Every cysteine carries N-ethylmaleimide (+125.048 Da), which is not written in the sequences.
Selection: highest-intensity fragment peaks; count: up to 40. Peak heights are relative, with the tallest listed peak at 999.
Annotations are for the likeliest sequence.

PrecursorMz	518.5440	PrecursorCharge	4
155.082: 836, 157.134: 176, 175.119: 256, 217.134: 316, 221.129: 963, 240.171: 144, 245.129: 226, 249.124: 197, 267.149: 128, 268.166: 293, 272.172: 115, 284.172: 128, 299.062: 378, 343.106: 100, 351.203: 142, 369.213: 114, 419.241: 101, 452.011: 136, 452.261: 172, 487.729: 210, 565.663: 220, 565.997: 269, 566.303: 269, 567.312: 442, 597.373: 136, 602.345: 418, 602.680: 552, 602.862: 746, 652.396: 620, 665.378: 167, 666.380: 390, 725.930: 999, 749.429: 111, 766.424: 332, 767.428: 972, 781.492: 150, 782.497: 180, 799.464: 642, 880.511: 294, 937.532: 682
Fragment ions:
m/z 175.119: y1
m/z 749.429: y6
m/z 602.862: y10(2+)
m/z 652.396: y11(2+)
m/z 725.930: y12(2+)
m/z 799.464: y13(2+)
m/z 565.663: y14(3+)
m/z 249.124: b2
m/z 221.129: a2
m/z 565.997: y14(3+) 13C
Match: TFQPFFVSVRLPYSVKR
Conf.: 99%
Chemical formula: C100H151N25O23; Calculated mass: 2070.1415 Da; Mass error: +2.6 ppm; Cleavages seen: 8 of 16; Order taken from the database: T1-F2, S8-L11, P12-K16

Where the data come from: The sample under study is from Drosophila melanogaster. Proteins were subjected to digestion with trypsin. Mass spectrometer Q Exactive Plus, fragmentation HCD.